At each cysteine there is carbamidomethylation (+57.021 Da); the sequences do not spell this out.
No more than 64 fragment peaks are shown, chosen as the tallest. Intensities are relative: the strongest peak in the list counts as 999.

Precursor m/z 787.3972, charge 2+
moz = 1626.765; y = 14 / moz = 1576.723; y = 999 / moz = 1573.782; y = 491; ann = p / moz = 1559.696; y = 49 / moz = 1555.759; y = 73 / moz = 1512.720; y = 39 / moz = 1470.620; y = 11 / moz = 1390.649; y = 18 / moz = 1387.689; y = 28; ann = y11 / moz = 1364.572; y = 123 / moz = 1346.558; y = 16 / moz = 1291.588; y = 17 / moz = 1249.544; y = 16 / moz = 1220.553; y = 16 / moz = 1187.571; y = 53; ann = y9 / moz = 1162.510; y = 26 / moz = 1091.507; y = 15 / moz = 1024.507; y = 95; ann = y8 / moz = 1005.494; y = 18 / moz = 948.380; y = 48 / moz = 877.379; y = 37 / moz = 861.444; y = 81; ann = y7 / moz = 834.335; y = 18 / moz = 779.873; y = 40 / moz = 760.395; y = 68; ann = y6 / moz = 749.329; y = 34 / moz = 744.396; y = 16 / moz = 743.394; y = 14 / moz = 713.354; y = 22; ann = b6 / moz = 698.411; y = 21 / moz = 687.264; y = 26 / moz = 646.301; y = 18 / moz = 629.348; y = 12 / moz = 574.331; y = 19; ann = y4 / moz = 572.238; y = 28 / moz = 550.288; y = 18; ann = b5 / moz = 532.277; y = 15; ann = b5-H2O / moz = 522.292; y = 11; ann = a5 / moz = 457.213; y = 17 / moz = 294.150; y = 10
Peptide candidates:
* SVSLYYTGEK[+86.0368]GQR 40%
* something unlisted 60%
Observed mass: 1572.780 Da

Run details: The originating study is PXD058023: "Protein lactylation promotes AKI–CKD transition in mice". The sample was obtained from Mus musculus. The protease here was trypsin. Data were collected on timsTOF Pro. These are deconvoluted peaks, so an ion of higher charge, the precursor included, can appear at its 1+ m/z.